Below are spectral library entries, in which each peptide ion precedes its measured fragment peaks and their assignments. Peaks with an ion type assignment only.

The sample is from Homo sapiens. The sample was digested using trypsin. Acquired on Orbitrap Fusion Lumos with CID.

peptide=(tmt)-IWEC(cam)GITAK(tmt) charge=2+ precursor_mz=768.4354
343.254;1000 b1
376.270;652 y1
447.328;355 y2
658.369;965 b3
718.458;678 y5
875.430;293 b5
878.489;942 y6
988.519;449 b6
990.516;376 y7-NH3
Certainty: near certain